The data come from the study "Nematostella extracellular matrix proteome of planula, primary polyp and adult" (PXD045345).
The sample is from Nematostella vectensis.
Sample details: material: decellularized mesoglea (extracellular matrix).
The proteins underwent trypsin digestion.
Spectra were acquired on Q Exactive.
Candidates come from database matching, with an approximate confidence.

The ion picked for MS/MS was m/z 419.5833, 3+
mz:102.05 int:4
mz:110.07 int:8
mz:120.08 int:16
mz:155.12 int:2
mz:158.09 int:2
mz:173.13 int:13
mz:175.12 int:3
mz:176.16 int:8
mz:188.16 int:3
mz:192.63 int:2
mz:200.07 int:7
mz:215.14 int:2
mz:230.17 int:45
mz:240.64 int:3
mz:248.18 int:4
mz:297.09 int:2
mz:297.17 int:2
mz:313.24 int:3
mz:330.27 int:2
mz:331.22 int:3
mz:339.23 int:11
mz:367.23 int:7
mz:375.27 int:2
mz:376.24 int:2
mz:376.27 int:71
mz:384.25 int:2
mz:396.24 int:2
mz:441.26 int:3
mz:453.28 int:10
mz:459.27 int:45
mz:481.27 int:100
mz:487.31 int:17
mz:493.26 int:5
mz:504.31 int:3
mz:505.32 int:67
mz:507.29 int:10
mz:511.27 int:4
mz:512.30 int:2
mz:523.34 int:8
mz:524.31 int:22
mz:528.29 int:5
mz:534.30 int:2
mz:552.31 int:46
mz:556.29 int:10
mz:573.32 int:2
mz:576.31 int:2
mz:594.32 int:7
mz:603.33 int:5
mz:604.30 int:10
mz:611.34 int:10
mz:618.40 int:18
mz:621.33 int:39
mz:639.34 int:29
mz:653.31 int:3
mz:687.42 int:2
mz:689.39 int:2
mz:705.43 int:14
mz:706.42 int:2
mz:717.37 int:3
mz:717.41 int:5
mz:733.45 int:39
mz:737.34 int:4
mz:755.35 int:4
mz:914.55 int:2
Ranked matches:
- (tmt)-HNASIEK(tmt) (99%)
Mods: a TMT 6/10/11-plex tag on the N-terminus and a TMT 6/10/11-plex tag on K7; Formula: C49[13C]8H95N13[15N]2O16; Mass error: -0.8 ppm; Cleavages seen: 6 of 6; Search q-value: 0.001; From protein: Phosphodiesterase (NEMVEDRAFT_v1g30941, A7RQM4); Protein positions: 474-480; Species: Nematostella vectensis; Observed mass: 1255.728 Da; Residues whose order the peaks leave open: none
Interpreted peaks: y1 (376.27), y2 (505.32), y3 (618.40), y4 (705.43), b1 (367.23), b2 (481.27), b3 (552.31), b4 (639.34), y2-H2O (487.31), y4-H2O (687.42), b3-H2O (534.30), b4-H2O (621.33), a1 (339.23), a2 (453.28), a3 (524.31), a4 (611.34), immonium E (102.05), immonium H (110.07), cleaved tag (230.17)